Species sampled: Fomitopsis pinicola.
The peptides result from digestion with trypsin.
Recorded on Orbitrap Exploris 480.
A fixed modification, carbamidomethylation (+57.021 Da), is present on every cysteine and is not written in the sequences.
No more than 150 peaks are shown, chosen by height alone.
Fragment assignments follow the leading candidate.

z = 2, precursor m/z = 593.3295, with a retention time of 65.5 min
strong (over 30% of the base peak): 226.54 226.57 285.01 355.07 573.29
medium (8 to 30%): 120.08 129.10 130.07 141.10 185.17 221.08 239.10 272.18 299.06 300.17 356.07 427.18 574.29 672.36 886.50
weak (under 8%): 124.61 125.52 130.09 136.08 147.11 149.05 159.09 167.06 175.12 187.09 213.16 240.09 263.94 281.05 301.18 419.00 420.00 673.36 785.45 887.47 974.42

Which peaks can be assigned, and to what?
147.11	y1
573.29	y5
672.36	y6
785.45	y7
886.50	y8
300.17	b2
129.10	y1-H2O
130.09	y1-NH3
272.18	a2
159.09	immonium W
301.18	b2 13C
574.29	y5 13C
673.36	y6 13C

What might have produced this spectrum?
LWTLVPAEEK [very strong]

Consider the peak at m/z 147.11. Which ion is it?
The ion y1 accounts for m/z 147.11: the last residue (K), charge 1+.

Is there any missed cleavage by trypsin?
None present.

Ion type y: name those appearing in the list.
y1, y5, y6, y7 and y8.

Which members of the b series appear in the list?
b2.